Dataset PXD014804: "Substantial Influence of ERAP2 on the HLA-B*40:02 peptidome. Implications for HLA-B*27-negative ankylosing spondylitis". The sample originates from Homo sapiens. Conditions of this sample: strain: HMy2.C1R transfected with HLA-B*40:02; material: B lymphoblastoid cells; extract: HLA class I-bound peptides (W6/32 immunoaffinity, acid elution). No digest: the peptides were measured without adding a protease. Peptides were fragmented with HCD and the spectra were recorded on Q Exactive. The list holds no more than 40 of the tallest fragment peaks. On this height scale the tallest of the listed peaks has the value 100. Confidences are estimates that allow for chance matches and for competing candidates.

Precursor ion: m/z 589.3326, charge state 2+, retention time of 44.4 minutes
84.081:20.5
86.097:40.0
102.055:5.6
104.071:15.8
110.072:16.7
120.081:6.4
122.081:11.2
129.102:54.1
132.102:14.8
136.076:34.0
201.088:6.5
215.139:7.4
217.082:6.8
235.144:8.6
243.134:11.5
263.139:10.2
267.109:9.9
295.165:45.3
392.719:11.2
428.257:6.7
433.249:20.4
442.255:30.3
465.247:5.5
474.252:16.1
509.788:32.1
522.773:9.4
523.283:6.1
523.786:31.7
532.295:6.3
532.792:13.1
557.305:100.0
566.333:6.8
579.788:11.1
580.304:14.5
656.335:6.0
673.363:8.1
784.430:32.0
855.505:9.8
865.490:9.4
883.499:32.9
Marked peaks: 132.102 y1, 295.165 y2, 532.792 y9++, 243.134 b2, 656.335 b6, 784.430 b7, 392.719 b7++, 883.499 b8, 442.255 b8++, 523.786 b9++, 865.490 b8-H2O, 433.249 b8-H2O++, 215.139 a2, 855.505 a8, 201.088 internal EA, 235.144 internal VY-CO, 263.139 internal VY, 84.081 imm(K-NH3), 86.097 imm(L/I), 102.055 imm(E), 136.076 imm(Y)
Ranked matches:
#1 LEREAGKVYL	0.99
Chemical formula: C53H88N14O16
Calculated mass: 1176.6503 Da
Error: +0.3 ppm
Matched intensity: 54%
Bonds covered: 6 of 9
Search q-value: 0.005
From protein: Core-binding factor subunit beta (CBFB, Q13951)
Protein positions: 88-97
Taxon: Homo sapiens
Measured neutral mass: 1176.651 Da
Stretches of unproven order: R3-G6